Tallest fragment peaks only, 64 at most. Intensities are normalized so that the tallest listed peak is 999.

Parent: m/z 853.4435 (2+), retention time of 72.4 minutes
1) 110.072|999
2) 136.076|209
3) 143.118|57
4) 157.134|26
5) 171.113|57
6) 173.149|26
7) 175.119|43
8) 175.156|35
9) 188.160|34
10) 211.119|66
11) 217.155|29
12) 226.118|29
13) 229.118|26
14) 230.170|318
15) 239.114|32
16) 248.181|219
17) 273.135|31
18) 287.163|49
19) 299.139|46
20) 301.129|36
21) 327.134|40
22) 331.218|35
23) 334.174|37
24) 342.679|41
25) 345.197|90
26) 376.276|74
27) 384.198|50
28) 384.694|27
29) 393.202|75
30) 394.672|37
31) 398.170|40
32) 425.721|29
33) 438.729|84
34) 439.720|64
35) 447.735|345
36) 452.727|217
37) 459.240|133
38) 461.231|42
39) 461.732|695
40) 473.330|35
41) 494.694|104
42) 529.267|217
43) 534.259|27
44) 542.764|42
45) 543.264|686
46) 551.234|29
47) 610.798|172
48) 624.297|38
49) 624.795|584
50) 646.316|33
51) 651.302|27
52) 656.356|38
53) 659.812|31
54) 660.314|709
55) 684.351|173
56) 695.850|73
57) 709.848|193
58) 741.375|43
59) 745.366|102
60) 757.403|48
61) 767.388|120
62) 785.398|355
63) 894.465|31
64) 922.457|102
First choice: [TMT6plex]-DNPQTHYYAVAVV (high, 99%)
Calculated mass: 1704.8674 Da | Precursor error: +2.9 ppm | Neutral mass: 1704.872 Da | Specificity: one end was not made by the enzyme | Order not shown by the fragments: P3-Q4
Fragment annotation: 217.155: y2 | 345.197: b1 | 459.240: b2 | 684.351: b4 | 785.398: b5 | 922.457: b6 | 461.732: b6 2+ | 543.264: b7 2+ | 624.795: b8 2+ | 660.314: b9 2+ | 709.848: b10 2+ | 745.366: b11 2+ | 767.388: b5-H2O | 452.727: b6-H2O 2+ | 534.259: b7-H2O 2+ | 656.356: a4 | 757.403: a5 | 894.465: a6 | 143.118: internal AV-CO | 171.113: internal AV | 211.119: internal TH-CO | 226.118: internal PQ | 239.114: internal TH | 273.135: internal HY-CO | 299.139: internal YY-CO | 301.129: internal HY | 327.134: internal YY | 334.174: internal YAV | 398.170: internal YYA | 110.072: Imm-H | 136.076: Imm-Y | 230.170: whole tag

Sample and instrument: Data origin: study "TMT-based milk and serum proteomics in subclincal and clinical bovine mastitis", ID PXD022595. Source species: Bos taurus. Sample details: material: serum. Protein digestion was performed with trypsin. The measurements were made on Q Exactive.